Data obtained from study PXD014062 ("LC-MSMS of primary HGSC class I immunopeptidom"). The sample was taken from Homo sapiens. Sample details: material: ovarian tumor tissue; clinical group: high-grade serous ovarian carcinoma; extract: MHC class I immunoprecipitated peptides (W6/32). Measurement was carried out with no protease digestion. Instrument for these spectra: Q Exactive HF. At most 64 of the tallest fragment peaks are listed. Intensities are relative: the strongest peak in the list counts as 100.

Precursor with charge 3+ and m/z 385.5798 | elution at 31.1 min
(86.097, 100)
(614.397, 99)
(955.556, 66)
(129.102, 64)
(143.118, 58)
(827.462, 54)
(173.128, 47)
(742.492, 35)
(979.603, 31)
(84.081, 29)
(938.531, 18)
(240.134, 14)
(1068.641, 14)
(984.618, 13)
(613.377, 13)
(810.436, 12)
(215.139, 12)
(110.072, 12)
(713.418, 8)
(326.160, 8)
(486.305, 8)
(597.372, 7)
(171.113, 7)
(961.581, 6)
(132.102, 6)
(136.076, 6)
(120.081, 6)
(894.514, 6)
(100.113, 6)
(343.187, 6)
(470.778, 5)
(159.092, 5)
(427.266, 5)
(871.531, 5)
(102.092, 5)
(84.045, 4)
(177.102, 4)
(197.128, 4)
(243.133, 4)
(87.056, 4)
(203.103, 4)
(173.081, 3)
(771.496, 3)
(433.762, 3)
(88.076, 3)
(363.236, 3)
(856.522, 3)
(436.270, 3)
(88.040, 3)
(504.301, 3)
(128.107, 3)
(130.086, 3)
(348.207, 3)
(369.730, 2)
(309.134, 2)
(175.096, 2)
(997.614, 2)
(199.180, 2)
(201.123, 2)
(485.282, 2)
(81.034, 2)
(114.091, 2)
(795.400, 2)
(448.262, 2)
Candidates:
1. GLLEKPLRTK - 0.90
Mods: none | Chemical formula: C52H95N15O14 | Theoretical neutral mass: 1153.7183 Da | Matched intensity: 49% | Cleavages seen: 4 of 9 | Neutral mass: 1153.718 Da
Marked peaks:
(86.097, 100) <imm(L/I)>
(614.397, 99) <y5+>
(955.556, 66) <unknown>
(129.102, 64) <y1-H2O+>
(143.118, 58) <a2+>
(827.462, 54) <unknown>
(173.128, 47) <unknown>
(742.492, 35) <y6+>
(979.603, 31) <unknown>
(84.081, 29) <imm(K-NH3)>
(938.531, 18) <unknown>
(240.134, 14) <unknown>
(1068.641, 14) <unknown>
(984.618, 13) <y8+>
(613.377, 13) <unknown>
(810.436, 12) <unknown>
(215.139, 12) <unknown>
(110.072, 12) <unknown>
(713.418, 8) <unknown>
(326.160, 8) <unknown>
(486.305, 8) <unknown>
(597.372, 7) <y5-NH3+>
(171.113, 7) <b2+>
(961.581, 6) <unknown>
(132.102, 6) <unknown>
(136.076, 6) <unknown>
(120.081, 6) <unknown>
(894.514, 6) <unknown>
(100.113, 6) <unknown>
(343.187, 6) <unknown>
(470.778, 5) <unknown>
(159.092, 5) <unknown>
(427.266, 5) <y7-H2O++>
(871.531, 5) <y7+>
(102.092, 5) <unknown>
(84.045, 4) <imm(E-H2O)>
(177.102, 4) <unknown>
(197.128, 4) <unknown>
(243.133, 4) <unknown>
(87.056, 4) <unknown>
(203.103, 4) <unknown>
(173.081, 3) <unknown>
(771.496, 3) <unknown>
(433.762, 3) <unknown>
(88.076, 3) <unknown>
(363.236, 3) <y6-NH3++>
(856.522, 3) <unknown>
(436.270, 3) <y7++>
(88.040, 3) <unknown>
(504.301, 3) <unknown>
(128.107, 3) <unknown>
(130.086, 3) <y1-NH3+>
(348.207, 3) <unknown>
(369.730, 2) <unknown>
(309.134, 2) <unknown>
(175.096, 2) <unknown>
(997.614, 2) <unknown>
(199.180, 2) <unknown>
(201.123, 2) <unknown>
(485.282, 2) <unknown>
(81.034, 2) <unknown>
(114.091, 2) <unknown>
(795.400, 2) <unknown>
(448.262, 2) <unknown>